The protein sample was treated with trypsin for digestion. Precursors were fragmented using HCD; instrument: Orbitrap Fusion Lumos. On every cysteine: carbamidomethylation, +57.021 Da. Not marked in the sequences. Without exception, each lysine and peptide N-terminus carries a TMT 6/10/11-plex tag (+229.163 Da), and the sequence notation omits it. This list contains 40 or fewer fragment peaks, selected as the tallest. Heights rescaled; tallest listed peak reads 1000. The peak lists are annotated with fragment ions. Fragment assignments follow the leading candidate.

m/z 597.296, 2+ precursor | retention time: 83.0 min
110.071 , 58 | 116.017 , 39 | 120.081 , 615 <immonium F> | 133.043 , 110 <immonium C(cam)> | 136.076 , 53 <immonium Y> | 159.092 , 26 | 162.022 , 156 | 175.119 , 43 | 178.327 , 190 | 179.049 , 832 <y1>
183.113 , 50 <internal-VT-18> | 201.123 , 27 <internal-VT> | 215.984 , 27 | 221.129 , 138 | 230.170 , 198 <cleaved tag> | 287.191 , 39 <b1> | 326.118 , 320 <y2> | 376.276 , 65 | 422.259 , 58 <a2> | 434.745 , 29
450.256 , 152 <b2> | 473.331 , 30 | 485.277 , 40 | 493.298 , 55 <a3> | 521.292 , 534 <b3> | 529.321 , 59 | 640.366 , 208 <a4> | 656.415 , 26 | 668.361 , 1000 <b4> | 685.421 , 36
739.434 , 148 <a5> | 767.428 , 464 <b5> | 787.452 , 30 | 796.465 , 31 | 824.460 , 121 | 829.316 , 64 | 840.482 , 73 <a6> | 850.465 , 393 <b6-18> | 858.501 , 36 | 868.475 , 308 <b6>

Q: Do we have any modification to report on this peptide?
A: No.

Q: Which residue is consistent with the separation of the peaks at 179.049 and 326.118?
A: Delta = 147.069; match: phenylalanine (F) (residue mass 147.068).

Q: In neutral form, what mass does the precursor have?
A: 1192.577 Da, where the mass equals 2 times (m/z − 1.00728).

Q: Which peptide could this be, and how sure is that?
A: GYAFVTFC, 99%